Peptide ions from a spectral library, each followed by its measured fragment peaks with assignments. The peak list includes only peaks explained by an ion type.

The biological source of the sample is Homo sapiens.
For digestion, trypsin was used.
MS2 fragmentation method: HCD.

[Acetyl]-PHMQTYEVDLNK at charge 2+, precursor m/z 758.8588
{102.055, 6} [imm. E]
{110.071, 7} [imm. H]
{112.076, 63} [a1]
{129.102, 34} [y1-H2O]
{130.087, 12} [y1-NH3]
{136.076, 12} [imm. Y]
{147.113, 28} [y1]
{244.129, 11} [y2-NH3]
{249.134, 11} [a2]
{259.119, 48} [b2-H2O]
{261.156, 34} [y2]
{277.129, 15} [b2]
{344.145, 5} [int. EVD]
{374.238, 15} [y3]
{390.162, 16} [b3-H2O]
{489.268, 15} [y4]
{518.220, 8} [b4-H2O]
{588.333, 9} [y5]
{619.267, 10} [b5-H2O]
{689.330, 8} [y11(2+)]
{717.373, 6} [y6]
{749.854, 100} [parent-H2O(2+)]
{880.435, 6} [y7]
{911.361, 15} [b7-H2O]
{929.382, 8} [b7]
{981.491, 12} [y8]
{1010.451, 9} [b8-H2O]
{1092.527, 7} [y9-NH3]
{1109.548, 28} [y9]
{1125.464, 27} [b9-H2O]
{1238.561, 9} [b10-H2O]
{1240.590, 67} [y10]
{1370.606, 6} [b11]
{1377.640, 33} [y11]
Match confidence: confident, 99%